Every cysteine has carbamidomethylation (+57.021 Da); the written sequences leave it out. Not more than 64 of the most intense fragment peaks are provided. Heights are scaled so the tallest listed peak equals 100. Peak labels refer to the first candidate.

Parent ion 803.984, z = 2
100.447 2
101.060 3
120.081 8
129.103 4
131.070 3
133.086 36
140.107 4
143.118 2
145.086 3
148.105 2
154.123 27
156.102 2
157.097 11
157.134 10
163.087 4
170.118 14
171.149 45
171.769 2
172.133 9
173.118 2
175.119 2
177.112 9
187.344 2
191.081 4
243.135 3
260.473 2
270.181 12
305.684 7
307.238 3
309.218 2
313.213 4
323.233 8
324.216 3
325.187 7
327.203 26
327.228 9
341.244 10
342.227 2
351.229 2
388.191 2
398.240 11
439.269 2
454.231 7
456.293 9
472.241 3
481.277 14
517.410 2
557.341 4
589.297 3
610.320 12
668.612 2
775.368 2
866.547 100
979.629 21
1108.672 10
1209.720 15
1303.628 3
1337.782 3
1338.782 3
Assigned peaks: 129.10 -> a1 | 157.10 -> b1 | 175.12 -> y1 | 243.14 -> int(EL) | 270.18 -> b2 | 327.20 -> b3 | 398.24 -> b4 | 439.27 -> y4-NH3 | 456.29 -> y4 | 481.28 -> b5-H2O | 557.34 -> y5 | 610.32 -> b6-H2O | 866.55 -> y8 | 979.63 -> y9 | 1108.67 -> y10 | 1209.72 -> y11 | 1337.78 -> y13 | 1338.78 -> y13 M+1
Peptide call: [Carbamyl]-LLGATELPIVTPALR [high]
Share of listed intensity explained: 48%; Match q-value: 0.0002; From protein: Importin subunit alpha-1 (Kpna2, P52293); Precursor neutral mass: 1605.953 Da

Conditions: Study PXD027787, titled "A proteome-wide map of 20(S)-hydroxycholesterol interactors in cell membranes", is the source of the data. The sample derives from Mus musculus. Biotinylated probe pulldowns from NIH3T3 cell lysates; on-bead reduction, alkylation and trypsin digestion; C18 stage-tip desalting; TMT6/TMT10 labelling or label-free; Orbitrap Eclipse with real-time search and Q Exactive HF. Conditions of this sample: strain: NIH3T3; material: cell lysate; extract: biotinylated 20(S)-hydroxycholesterol probe pulldown. Cleaved with trypsin. Fragmented by HCD.